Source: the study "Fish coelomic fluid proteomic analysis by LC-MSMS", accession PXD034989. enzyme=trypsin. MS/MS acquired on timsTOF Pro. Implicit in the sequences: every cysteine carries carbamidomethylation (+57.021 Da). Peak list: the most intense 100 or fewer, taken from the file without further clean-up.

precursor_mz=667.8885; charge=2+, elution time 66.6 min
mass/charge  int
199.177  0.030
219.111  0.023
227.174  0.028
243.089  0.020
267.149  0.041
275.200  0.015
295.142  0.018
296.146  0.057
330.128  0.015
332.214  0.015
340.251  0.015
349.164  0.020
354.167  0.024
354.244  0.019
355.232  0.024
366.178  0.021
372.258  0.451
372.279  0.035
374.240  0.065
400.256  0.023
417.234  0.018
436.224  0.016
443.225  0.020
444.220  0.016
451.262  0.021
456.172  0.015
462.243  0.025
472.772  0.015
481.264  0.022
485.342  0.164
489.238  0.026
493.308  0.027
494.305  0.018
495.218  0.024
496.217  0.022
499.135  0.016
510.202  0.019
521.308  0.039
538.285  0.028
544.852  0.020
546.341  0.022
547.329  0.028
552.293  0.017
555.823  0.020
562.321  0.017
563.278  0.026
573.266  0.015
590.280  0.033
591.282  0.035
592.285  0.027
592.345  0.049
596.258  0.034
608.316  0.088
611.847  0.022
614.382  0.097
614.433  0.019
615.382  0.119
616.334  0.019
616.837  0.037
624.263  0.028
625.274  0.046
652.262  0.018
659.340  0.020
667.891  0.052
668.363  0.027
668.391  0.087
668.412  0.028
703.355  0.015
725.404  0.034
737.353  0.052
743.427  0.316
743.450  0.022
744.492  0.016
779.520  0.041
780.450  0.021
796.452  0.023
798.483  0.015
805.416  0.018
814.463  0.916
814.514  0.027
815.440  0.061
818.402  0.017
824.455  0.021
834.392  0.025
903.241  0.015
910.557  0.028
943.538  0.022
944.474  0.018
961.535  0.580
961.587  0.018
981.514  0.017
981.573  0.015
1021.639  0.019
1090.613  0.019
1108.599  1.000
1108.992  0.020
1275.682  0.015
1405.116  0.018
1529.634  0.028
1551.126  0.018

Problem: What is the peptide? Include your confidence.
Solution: LLFFAEELPKK, probability 99%

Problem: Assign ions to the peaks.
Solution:
a2 199.177
int FA 219.111
b2 227.174
int FF-CO 267.149
int FF 295.142
int AEE 330.128
y3-NH3 355.232
int FFA 366.178
y3 372.258
b3 374.240
y8^2 481.264
y4 485.342
int FFAE 495.218
b4 521.308
b5 592.345
y5 614.382
y6 743.427
y7-H2O 796.452
y7 814.463
y8 961.535
y9 1108.599

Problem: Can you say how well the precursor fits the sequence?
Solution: theoretical_mz=667.8896; error=-1.6 ppm.

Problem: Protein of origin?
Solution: Carboxylic ester hydrolase (A0A8C1XVN8, Cyprinus carpio), residues 532 to 542 (shared; other genes: 2).